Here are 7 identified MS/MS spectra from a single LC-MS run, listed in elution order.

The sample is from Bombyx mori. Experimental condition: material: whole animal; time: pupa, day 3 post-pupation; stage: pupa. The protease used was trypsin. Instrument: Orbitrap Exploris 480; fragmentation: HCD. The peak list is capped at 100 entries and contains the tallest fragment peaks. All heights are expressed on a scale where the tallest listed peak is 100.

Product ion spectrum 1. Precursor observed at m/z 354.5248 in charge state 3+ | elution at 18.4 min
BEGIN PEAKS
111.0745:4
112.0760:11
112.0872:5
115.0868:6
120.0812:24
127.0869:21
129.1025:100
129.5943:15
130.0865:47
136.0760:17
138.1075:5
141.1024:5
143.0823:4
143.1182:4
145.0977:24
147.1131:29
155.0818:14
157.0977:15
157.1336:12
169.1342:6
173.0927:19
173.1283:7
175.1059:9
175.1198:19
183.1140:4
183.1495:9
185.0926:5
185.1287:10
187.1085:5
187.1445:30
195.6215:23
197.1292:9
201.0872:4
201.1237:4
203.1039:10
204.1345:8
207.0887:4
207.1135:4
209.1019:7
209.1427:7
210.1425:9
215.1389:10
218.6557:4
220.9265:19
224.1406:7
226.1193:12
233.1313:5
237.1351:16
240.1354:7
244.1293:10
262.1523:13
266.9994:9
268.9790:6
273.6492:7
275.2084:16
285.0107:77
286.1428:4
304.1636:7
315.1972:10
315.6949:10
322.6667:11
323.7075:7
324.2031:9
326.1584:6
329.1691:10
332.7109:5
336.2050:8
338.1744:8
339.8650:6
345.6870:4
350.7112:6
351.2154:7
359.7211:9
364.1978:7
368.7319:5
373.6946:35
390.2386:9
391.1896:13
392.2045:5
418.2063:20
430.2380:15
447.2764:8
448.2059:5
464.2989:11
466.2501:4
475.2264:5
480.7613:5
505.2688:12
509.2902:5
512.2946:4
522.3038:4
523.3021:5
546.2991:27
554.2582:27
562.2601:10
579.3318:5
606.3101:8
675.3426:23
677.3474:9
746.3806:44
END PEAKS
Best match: TTLAEKNER (high, 99%)
Calculated mass: 1060.5513 Da | Cleavages seen: 8 of 8 | Measured neutral mass: 1060.553 Da
Fragment ions:
ion	m/z
imm R-NH3	112.0872
a2	175.1059
y1	175.1198
b2-H2O	185.0926
b2	203.1039
y2	304.1636
y5-H2O 2+	329.1691
y5 2+	338.1744
y6 2+	373.6946
y3	418.2063
y7 2+	430.2380
y8 2+	480.7613
y4	546.2991
y5	675.3426
y6	746.3806
Probable co-eluting peptide: KVVHVTAATDDKK (4+, m/z 353.70): y1 147.1131, y2 275.2084, y3 390.2386, b4 464.2989, y5 606.3101, y6 677.3474

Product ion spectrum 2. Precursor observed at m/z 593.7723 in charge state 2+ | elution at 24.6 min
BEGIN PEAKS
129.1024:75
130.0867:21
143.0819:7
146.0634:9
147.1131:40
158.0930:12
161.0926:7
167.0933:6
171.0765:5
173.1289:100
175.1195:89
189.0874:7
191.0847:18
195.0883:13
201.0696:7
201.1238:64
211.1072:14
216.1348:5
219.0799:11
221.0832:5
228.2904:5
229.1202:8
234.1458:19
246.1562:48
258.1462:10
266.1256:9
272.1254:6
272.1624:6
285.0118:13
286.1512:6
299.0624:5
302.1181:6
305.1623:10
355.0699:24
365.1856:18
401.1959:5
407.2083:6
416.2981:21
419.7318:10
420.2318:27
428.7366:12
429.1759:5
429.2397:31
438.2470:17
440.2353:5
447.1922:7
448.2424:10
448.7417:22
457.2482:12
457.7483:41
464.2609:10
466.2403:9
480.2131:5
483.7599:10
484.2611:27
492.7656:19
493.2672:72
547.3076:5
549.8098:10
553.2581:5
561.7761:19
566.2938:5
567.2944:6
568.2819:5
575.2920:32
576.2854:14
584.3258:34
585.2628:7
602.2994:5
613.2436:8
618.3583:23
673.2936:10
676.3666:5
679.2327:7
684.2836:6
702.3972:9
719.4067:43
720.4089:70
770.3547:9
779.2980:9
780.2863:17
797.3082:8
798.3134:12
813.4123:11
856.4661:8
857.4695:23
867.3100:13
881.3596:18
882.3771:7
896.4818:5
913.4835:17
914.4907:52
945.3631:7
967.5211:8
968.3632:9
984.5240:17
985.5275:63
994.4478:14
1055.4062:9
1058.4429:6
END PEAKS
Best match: KLM(ox)NAYC(cam)DR (fairly high, 90%)
Calculated mass: 1185.5271 Da | Cleavages seen: 6 of 8 | Measured neutral mass: 1185.530 Da
Fragment ions:
ion	m/z
y1-NH3	158.0930
y1	175.1195
prec-CH4SO 2+	561.7761
prec-NH3 2+	585.2628
y4	613.2436
y5	684.2836
y6	798.3134
y7-CH4SO	881.3596
y7	945.3631
y8-CH4SO	994.4478
y8	1058.4429
Probable co-eluting peptide: SLAGHTSDLKR (2+, m/z 592.82): b2 201.1238, b3 272.1624, y3 416.2981, b5 466.2403, b6 567.2944, y5 618.3583, y6 719.4067, y7 856.4661, y8 913.4835, y9 984.5240

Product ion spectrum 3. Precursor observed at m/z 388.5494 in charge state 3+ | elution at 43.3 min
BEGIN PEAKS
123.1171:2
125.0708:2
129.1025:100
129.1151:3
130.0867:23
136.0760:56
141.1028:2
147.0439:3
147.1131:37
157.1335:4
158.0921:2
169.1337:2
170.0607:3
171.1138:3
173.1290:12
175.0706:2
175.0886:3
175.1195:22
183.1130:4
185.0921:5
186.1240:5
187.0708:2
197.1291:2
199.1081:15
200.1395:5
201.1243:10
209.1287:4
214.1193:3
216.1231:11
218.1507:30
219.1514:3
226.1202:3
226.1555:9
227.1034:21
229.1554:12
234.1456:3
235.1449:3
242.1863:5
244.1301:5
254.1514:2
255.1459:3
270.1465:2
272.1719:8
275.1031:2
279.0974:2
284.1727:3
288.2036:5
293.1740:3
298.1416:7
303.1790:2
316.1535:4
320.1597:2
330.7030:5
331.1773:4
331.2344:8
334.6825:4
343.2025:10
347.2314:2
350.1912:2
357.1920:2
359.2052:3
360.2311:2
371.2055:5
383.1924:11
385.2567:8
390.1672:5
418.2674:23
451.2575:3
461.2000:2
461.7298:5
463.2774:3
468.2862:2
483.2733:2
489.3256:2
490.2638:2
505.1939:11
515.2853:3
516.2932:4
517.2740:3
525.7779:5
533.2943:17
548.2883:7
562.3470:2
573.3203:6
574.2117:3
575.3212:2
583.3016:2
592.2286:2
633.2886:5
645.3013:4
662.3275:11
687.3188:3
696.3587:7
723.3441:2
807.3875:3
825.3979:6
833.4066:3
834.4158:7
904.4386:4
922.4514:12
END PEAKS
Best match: LKPEYDSLAK (high, 99%)
Calculated mass: 1162.6234 Da | Cleavages seen: 9 of 9 | Measured neutral mass: 1162.626 Da
Fragment ions:
ion	m/z
y1-H2O	129.1025
y1-NH3	130.0867
imm Y	136.0760
y1	147.1131
y2-H2O	200.1395
y2-NH3	201.1243
y2	218.1507
y2 iso1	219.1514
b2	242.1863
int. DSL-H2O	298.1416
int. DSL	316.1535
y3	331.2344
int. PEY	390.1672
y4	418.2674
b4-NH3	451.2575
y8 2+	461.7298
b4	468.2862
int. PEYD	505.1939
y5-H2O	515.2853
y9 2+	525.7779
y5	533.2943
int. PEYDS	592.2286
y6	696.3587
y7-H2O	807.3875
y7	825.3979
b7	833.4066
y8-H2O	904.4386
y8	922.4514

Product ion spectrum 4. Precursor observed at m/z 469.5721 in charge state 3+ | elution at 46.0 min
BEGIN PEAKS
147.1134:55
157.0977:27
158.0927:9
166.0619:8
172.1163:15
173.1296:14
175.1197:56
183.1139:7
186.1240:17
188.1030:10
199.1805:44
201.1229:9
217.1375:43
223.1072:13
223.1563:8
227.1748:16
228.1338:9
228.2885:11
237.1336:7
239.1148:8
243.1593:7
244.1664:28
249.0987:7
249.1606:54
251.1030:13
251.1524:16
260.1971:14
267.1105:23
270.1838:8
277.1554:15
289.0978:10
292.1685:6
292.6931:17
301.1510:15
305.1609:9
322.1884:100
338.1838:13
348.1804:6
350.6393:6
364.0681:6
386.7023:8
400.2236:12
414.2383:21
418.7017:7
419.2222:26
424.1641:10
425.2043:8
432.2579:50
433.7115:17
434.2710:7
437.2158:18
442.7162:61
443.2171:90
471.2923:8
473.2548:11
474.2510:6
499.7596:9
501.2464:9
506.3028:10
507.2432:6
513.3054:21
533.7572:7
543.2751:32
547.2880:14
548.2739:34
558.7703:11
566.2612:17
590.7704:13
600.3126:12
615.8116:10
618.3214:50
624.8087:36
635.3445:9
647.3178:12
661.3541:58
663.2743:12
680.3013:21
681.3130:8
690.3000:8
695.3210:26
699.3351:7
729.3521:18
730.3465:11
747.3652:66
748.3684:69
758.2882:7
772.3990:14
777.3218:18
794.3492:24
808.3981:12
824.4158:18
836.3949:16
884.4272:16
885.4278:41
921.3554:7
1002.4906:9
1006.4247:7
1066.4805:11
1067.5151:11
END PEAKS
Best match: ILNTEHEM(ox)YLK (fairly high, 90%)
Calculated mass: 1405.6912 Da | Cleavages seen: 7 of 10 | Measured neutral mass: 1405.694 Da
Fragment ions:
ion	m/z
y1	147.1134
a2	199.1805
b2	227.1748
y2	260.1971
y6-CH4SO 2+	386.7023
y6 2+	418.7017
y8 2+	533.7572
y9-CH4SO 2+	558.7703
y9 2+	590.7704
y5-CH4SO	635.3445
y10 2+	647.3178
y5	699.3351
y6-CH4SO	772.3990
y6	836.3949
y8-CH4SO	1002.4906
y8	1066.4805

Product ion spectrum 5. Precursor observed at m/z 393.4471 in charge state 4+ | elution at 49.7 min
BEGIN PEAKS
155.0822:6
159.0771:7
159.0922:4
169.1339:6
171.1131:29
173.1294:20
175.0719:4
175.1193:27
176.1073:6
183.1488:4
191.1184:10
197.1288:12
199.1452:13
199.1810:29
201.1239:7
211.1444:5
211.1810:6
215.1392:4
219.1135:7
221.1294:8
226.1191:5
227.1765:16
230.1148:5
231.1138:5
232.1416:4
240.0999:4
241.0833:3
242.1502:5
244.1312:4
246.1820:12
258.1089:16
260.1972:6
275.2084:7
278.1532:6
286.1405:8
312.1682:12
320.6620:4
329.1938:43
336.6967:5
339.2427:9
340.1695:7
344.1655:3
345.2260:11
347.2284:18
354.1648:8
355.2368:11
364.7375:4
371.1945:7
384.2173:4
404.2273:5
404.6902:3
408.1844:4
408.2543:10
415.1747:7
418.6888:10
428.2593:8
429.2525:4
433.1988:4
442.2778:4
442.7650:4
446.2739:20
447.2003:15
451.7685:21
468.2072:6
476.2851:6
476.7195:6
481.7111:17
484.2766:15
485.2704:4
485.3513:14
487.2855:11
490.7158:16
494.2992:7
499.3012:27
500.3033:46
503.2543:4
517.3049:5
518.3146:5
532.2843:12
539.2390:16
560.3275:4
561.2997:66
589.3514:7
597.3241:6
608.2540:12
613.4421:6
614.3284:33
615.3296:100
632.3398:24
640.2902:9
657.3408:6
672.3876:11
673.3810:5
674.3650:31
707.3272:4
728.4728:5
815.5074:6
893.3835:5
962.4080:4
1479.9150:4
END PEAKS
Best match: FADHHVEGSPFTVK (fairly high, 90%)
Calculated mass: 1569.7576 Da | Cleavages seen: 9 of 13 | Measured neutral mass: 1569.759 Da
Fragment ions:
ion	m/z
a2	191.1184
b2	219.1135
y2	246.1820
y3	347.2284
b6 2+	354.1648
b7 2+	418.6888
b8 2+	447.2003
y4-H2O	476.2851
b9-H2O 2+	481.7111
b9 2+	490.7158
y4	494.2992
b10 2+	539.2390
b5	608.2540
b6	707.3272
b8	893.3835
b9-H2O	962.4080
Probable co-eluting peptide: LLQELASSDKPLKK (4+, m/z 393.24): b2 227.1765, y2 275.2084, b3 355.2368, b4 484.2766, y5 613.4421, y6 728.4728

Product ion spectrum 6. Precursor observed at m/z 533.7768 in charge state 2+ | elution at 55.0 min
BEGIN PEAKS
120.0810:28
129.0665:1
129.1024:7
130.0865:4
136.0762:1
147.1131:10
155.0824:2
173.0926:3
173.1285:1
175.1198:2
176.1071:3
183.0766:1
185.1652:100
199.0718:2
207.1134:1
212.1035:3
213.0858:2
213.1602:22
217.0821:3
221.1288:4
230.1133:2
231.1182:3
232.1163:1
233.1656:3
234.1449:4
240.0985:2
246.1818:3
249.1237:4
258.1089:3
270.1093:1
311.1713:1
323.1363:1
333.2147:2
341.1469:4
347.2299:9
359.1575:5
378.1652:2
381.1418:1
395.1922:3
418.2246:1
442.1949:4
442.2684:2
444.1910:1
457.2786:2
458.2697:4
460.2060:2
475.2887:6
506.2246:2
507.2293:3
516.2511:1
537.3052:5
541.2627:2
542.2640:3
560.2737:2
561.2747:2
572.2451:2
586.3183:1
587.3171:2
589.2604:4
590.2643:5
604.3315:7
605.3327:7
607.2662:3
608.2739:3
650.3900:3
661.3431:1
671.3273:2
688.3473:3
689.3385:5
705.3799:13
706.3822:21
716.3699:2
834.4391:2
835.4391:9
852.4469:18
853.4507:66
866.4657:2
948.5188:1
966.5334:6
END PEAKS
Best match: EASEIGFVSK (fairly high, 90%)
Calculated mass: 1065.5342 Da | Cleavages seen: 6 of 9 | Measured neutral mass: 1065.539 Da
Fragment ions:
ion	m/z
imm F	120.0810
y1-H2O	129.1024
y1-NH3	130.0865
y1	147.1131
a2	173.0926
b2-H2O	183.0766
y2	234.1449
b3-H2O	270.1093
y3	333.2147
y5	537.3052
y6	650.3900
y8	866.4657
Probable co-eluting peptide: VIFTEQTVK (2+, m/z 532.80): b2 213.1602, y2 246.1818, y3 347.2299, y4 475.2887, y5 604.3315, y6 705.3799, y7 852.4469

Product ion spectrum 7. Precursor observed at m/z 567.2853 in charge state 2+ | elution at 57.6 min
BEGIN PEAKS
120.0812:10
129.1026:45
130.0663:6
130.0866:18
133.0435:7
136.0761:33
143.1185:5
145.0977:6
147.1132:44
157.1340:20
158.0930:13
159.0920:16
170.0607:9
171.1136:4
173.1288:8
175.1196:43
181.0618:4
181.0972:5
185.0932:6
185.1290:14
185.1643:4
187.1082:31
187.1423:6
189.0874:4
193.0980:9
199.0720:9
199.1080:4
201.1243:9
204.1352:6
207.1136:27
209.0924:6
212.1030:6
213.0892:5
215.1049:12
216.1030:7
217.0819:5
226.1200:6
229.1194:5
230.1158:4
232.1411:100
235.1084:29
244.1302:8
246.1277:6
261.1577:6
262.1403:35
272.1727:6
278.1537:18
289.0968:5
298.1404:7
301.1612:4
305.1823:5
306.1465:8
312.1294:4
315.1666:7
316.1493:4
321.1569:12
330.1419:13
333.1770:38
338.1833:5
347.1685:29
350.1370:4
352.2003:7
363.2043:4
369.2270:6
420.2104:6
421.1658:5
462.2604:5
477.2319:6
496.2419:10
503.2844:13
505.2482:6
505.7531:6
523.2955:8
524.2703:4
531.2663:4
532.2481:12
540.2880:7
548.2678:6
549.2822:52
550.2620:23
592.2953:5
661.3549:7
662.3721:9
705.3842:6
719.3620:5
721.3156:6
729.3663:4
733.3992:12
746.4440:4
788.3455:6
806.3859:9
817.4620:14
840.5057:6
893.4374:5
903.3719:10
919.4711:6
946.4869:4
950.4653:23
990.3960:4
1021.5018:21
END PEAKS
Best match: DVLSNMNVNK (fairly high, 90%)
Calculated mass: 1132.5547 Da | Cleavages seen: 5 of 9 | Measured neutral mass: 1132.556 Da
Fragment ions:
ion	m/z
y1-H2O	129.1026
y1-NH3	130.0866
y1	147.1132
a2	187.1082
b2	215.1049
y2-NH3	244.1302
y2	261.1577
y6	719.3620
y7	806.3859
y8	919.4711